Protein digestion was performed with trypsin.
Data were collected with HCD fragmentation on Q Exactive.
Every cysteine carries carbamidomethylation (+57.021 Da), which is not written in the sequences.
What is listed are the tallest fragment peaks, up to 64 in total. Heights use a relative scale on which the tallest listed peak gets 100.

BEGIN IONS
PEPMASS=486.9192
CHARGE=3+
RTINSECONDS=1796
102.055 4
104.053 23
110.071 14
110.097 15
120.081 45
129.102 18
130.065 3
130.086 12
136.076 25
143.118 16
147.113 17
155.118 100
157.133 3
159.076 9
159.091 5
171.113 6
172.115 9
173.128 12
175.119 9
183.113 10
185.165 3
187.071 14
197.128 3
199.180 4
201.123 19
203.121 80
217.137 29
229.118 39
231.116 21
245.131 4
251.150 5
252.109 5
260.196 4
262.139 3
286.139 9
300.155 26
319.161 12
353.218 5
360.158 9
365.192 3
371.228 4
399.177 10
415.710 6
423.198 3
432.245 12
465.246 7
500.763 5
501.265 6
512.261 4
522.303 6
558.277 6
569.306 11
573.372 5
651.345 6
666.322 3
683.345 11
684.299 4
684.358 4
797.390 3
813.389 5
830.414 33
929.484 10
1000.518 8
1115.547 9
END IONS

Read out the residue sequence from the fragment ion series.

Precursor neutral mass is 1457.736 Da (m/z 486.9192, charge state 3+).

y series, read from the C-terminus, starting from water plus a proton (19.018):
y1 147.113: +128.095 = K
y2 262.139: +115.026 = D
y3 319.161: +57.022 = G
y4 432.245: +113.084 = L/I
y5 569.306: +137.061 = H
y6 683.345: +114.039 = N
y7 830.414: +147.069 = F
y8 929.484: +99.070 = V
y9 1000.518: +71.034 = A
y10 1115.547: +115.029 = D
Going from the last y ion to the whole peptide (MH+): 343.20 = unidentified residues

What the steps support is (343.20 Da)DAVFNHLGDK; they leave the rest open. Read L as L or I.

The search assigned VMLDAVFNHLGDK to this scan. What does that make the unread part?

VML weighs 343.193, for the gap of 343.20.
Whole peptide: calculated 1457.734 Da, measured 1457.736.

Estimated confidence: 0.99
Annotated peaks: 104.053: imm(M), 110.071: imm(H), 120.081: imm(F), 129.102: y1-H2O, 130.086: y1-NH3, 143.118: internal-AV-CO, 147.113: y1, 159.076: internal-DA-CO, 171.113: internal-AV, 187.071: internal-DA, 201.123: internal-LD-CO, 203.121: a2, 217.137: internal-ML-CO, 229.118: internal-LD, 231.116: b2, 245.131: internal-ML, 251.150: internal-HL, 252.109: internal-NH, 262.139: y2, 286.139: internal-DAV, 300.155: internal-LDA, 319.161: y3, 360.158: internal-MLD, 365.192: internal-NHL, 399.177: internal-FNH, 415.710: y7++, 423.198: internal-HLGD, 432.245: y4, 465.246: y8++, 500.763: y9++, 501.265: y9++ 13C, 512.261: internal-FNHL, 558.277: y10++, 569.306: y5, 666.322: y6-NH3, 683.345: y6, 813.389: y7-NH3, 830.414: y7, 929.484: y8, 1000.518: y9, 1115.547: y10